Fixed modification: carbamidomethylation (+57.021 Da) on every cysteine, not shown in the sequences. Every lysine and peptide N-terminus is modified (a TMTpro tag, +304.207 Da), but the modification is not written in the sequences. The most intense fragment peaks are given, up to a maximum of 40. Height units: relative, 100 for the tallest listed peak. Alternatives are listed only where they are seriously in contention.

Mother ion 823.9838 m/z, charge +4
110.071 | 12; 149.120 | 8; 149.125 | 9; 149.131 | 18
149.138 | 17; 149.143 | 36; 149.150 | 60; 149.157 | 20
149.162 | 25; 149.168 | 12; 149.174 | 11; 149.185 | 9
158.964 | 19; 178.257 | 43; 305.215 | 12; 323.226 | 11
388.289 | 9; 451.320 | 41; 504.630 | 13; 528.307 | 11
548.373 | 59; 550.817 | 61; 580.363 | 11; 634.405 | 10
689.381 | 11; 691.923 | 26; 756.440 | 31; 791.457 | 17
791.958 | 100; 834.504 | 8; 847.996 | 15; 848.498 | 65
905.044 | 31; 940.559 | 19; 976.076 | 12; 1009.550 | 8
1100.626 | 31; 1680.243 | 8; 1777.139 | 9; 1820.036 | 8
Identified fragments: 305.215 [intact tag], 451.320 [y1], 548.373 [y2], 550.817 [y7++], 634.405 [b6++], 691.923 [b7++], 756.440 [b8++], 791.958 [b9++], 848.498 [b10++], 905.044 [b11++], 940.559 [b12++], 976.076 [b13++], 1100.626 [y7]
First choice: GLKNVFDEAILAALEPPETQPK
Reliability: 99%
Other possibilities: none in contention
Calculated mass: 3291.8900 Da; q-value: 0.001; Species: Mus musculus; Precursor neutral mass: 3291.906 Da

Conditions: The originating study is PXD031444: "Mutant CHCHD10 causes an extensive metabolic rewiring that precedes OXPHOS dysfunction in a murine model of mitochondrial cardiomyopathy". Sample from Mus musculus. Proteins were digested with trypsin. Setup: Orbitrap Fusion Lumos, HCD.